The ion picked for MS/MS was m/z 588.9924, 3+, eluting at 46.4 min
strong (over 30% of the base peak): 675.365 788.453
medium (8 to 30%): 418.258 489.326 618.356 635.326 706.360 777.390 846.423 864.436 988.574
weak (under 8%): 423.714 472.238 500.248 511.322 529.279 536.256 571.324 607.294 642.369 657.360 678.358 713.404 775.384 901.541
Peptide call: VAM[Oxidation]IGFAASLLGEALTGK
Assignment confidence: very likely
Mods: oxidation on M3
Theoretical neutral mass: 1763.9492 Da
Explained intensity: 82%
Residues whose order the peaks leave open: V1-F6, E13-A14, L15-K18
Labelled peaks: y4 at 418.258 | b6-CH4SO at 571.324 | y6 at 618.356 | b6 at 635.326 | y7-H2O at 657.360 | y7 at 675.365 | b7 at 706.360 | b8-CH4SO at 713.404 | b8 at 777.390 | y8 at 788.453 | b9-H2O at 846.423 | b9 at 864.436 | y9 at 901.541 | y10 at 988.574

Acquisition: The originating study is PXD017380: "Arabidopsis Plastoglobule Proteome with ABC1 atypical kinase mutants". Sample species: Arabidopsis thaliana. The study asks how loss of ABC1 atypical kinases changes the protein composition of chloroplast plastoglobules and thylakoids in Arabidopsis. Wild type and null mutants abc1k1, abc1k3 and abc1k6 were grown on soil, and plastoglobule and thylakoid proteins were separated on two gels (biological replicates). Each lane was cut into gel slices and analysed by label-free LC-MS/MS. Sample details: strain: Col-0; time: 2.5 weeks growth; medium: soil, 16 hour photoperiod. The proteins underwent trypsin digestion. Analysis was carried out on Q Exactive.